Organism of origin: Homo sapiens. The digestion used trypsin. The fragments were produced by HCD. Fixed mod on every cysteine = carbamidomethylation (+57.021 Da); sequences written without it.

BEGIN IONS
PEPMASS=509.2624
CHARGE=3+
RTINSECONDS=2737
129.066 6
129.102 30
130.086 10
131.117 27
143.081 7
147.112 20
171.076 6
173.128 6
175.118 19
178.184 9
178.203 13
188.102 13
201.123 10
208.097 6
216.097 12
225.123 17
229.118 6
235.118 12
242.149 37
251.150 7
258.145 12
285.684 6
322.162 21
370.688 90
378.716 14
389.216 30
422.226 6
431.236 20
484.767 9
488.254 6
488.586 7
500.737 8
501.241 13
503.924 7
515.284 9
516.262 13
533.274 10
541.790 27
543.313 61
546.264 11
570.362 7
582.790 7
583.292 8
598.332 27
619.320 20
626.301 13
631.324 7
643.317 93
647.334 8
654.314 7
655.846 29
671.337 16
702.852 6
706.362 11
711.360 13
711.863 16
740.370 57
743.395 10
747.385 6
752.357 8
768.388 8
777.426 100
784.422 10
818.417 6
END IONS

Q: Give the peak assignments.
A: 129.102 (y1-H2O); 655.846 (y11++); 598.332 (y10++); 541.790 (y9++); 147.112 (y1); 671.337 (b6); 626.301 (b11++); 188.102 (a2); 216.097 (b2); 258.145 (y2-NH3); 706.362 (y12++); 130.086 (y1-NH3); 533.274 (y9-NH3++); 484.767 (y8++); 647.334 (y11-NH3++); 654.314 (b6-NH3)

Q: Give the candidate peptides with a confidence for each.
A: NTDLNLERSHAQK (very strong, 99%)